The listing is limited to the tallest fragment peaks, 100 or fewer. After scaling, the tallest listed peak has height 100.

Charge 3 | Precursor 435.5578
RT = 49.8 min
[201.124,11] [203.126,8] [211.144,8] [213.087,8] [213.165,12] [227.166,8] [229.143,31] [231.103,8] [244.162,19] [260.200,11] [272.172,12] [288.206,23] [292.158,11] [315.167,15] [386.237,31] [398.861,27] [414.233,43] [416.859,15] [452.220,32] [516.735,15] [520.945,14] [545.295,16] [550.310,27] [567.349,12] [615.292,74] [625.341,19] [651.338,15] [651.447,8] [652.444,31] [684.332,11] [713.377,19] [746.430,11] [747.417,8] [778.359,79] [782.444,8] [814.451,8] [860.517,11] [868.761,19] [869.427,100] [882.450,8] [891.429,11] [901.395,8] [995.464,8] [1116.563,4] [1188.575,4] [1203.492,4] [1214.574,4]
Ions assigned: 201.124: b2, 315.167: b3, 386.237: a4, 414.233: b4, 452.220: y3, 615.292: y4, 778.359: y5, 891.429: y6
Peptide: LSNVIYYNYR
Probability: 0.99
Alternatives: nothing close
PTMs: none
Mass error: -3.5 ppm
Intensity explained: 33%
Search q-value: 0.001
Precursor neutral mass: 1303.652 Da

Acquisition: Material from Oncorhynchus mykiss was analysed. Recorded for this sample: material: posterior intestinal mucosa; treatment: Yersinia ruckeri biotype 2 (A7959-11) bath exposure; time: 3 days post exposure; extract: FASP tryptic digest. Peptides were produced with trypsin as the protease. Spectra from TripleTOF 5600.